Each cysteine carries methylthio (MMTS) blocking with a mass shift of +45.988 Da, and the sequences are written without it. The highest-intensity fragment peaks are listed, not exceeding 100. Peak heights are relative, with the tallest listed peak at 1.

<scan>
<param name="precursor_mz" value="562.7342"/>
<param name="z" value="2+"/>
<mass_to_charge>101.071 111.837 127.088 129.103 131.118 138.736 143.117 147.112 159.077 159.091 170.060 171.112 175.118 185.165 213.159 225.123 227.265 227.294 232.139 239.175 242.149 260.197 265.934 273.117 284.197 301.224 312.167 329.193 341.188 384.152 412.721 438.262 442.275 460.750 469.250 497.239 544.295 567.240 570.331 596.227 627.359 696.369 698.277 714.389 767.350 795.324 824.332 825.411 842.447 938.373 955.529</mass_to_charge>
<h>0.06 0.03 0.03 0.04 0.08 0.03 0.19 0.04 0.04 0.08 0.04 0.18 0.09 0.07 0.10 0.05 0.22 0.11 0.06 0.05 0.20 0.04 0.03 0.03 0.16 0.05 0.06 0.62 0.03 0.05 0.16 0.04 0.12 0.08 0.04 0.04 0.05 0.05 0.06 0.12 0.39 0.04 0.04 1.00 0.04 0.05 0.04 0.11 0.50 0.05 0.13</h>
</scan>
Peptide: TGNGPMSVCGR
Probability: 90%
Modified residues: only the fixed ones | Formula: C42H73N15O15S3 | Theoretical neutral mass: 1123.4573 Da | Mass error: -3.0 ppm | Matched intensity: 6% | Cleavages seen: 7 of 10 | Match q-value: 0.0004 | From protein: Double-stranded RNA-binding protein Staufen homolog 1 (STAU1, O95793) | Location: 566-576 | Taxon: Homo sapiens | Neutral mass: 1123.454 Da
Peaks accounted for: b2 159.077; y1 175.118; y2 232.139; b3 273.117; y5 567.240; y6 698.277; y7 795.324

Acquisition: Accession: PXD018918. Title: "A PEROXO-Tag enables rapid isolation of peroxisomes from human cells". The sample was obtained from Homo sapiens. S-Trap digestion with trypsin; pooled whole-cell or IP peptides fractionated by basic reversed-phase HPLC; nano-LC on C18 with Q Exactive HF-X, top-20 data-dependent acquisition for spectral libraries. Experimental condition: strain: HEK293T; material: whole-cell lysate; extract: none (whole-cell digest); pool: Control-PEROXO and HA-PEROXO cells combined, high pH fractionated. Protease for the digest: trypsin. Measurements were performed with Q Exactive HF-X as the instrument.